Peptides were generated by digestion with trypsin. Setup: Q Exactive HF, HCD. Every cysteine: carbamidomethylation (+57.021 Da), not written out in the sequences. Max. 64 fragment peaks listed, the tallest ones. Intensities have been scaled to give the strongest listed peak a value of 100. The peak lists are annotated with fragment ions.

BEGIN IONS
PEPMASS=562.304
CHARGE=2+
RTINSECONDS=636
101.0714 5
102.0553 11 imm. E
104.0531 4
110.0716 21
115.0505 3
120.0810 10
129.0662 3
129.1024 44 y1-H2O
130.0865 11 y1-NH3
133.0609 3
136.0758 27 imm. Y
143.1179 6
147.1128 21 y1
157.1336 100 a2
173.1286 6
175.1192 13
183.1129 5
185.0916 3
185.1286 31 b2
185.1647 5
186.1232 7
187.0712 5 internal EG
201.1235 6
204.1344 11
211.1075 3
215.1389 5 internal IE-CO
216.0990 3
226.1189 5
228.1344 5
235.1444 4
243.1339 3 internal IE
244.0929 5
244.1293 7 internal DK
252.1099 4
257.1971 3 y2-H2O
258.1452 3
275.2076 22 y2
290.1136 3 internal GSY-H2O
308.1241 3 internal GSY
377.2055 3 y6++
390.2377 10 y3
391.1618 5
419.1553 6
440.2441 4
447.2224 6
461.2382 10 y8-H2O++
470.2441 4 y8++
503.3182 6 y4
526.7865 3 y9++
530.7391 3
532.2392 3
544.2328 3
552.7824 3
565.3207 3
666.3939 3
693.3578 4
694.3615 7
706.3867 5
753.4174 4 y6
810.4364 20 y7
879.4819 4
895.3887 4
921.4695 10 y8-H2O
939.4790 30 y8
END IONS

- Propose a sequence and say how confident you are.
  AIEGSYIDKK
Confidence: 99%

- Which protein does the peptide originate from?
  Small ribosomal subunit protein uS17A (RPS11A, P0CX47), residues 48 to 57.